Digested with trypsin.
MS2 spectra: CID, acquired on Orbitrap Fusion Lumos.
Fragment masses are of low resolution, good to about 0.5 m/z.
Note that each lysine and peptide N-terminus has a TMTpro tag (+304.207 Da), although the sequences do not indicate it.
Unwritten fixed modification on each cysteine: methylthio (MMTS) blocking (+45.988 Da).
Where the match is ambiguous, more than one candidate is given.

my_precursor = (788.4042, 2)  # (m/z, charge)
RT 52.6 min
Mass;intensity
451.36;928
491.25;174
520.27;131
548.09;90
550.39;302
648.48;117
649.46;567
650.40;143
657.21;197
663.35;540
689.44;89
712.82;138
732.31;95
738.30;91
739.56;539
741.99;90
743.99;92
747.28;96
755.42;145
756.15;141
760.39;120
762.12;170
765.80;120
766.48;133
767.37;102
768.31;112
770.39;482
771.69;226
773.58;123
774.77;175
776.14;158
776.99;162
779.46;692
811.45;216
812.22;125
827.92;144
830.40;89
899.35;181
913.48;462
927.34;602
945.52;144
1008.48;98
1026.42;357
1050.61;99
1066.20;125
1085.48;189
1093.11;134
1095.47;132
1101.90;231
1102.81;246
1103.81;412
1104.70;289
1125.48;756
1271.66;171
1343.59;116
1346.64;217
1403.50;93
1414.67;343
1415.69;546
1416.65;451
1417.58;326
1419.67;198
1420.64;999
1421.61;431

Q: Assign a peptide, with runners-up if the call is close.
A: GEGDCDVVK
Estimated confidence: 99%

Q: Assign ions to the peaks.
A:
| m/z | ion |
|---|---|
| 451.36 | y1 |
| 491.25 | b2 |
| 520.27 | a3 |
| 550.39 | y2 |
| 649.46 | y3 |
| 650.40 | y3 13C |
| 663.35 | b4 |
| 779.46 | precursor-H2O++ |
| 899.35 | a6 |
| 913.48 | y5 |
| 927.34 | b6 |
| 1008.48 | b7-H2O |
| 1026.42 | b7 |
| 1085.48 | y7 |
| 1125.48 | b8 |

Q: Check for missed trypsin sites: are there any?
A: Missed cleavages: none.

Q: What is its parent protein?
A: S-adenosyl-L-methionine-dependent tRNA 4-demethylwyosine synthase TYW1B (TYW1B, Q6NUM6), residues 165 to 173; number of other genes with the same peptide: 1.

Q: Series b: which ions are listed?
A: b2, b4, b6, b7 and b8.

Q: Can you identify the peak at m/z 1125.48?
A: The annotation at m/z 1125.48 is b8, which stands for the first 8 residues (GEGDCDVV), charge 1+.